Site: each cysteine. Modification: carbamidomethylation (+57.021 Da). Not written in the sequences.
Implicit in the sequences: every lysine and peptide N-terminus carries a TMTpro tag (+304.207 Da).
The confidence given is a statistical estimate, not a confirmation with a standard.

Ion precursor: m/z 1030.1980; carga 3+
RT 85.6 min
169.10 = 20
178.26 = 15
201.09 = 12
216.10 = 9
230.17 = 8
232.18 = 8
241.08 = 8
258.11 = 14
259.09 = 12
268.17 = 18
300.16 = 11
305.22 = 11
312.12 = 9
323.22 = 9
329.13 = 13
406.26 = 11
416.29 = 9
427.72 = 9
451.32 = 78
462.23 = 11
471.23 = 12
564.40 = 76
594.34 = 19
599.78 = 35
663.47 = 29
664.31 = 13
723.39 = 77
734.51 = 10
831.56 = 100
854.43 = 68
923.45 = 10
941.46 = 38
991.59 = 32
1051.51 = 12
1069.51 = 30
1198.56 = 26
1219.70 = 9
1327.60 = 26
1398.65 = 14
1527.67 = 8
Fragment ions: 451.32 [y1+ +K], 564.40 [y2+ +L], 663.47 [y3+ +V], 734.51 [y4+ +A], 831.56 [y5+ +P], 416.29 [y5++], 991.59 [y6+ +C], 1219.70 [y8+ +DL], 406.26 [b1+ +T], 594.34 [b3+ +ST], 723.39 [b4+ +E], 854.43 [b5+ +M], 941.46 [b6+ +S], 1069.51 [b7+ +Q], 1198.56 [b8+ +E], 1327.60 [b9+ +E], 1398.65 [b10+ +A], 1527.67 [b11+ +E], 923.45 [b6-H2O+], 1051.51 [b7-H2O+], 169.10 [PA internal], 201.09 [EA internal], 216.10 [SQ internal], 241.08 [EE-H2O internal], 258.11 [QE internal], 259.09 [EE internal], 268.17 [PAV internal], 300.16 [LAD internal], 329.13 [CPA internal], 305.22 [whole tag]
Best candidate: TSTEMSQEEAEGTLADLCPAVLK
Match confidence: very high
Molecular formula: C118[13C]14H220N28[15N]4O47S2; Theoretical neutral mass: 3087.5601 Da; Error: +3.9 ppm; Share of listed intensity explained: 86%; Protein's organism: Mus musculus

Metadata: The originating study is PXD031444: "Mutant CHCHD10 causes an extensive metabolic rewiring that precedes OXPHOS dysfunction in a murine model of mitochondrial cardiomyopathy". In terms of species, the sample is from Mus musculus. Sample conditions: material: heart. enzyme=trypsin. Spectra were acquired by HCD fragmentation; the instrument was Orbitrap Fusion Lumos.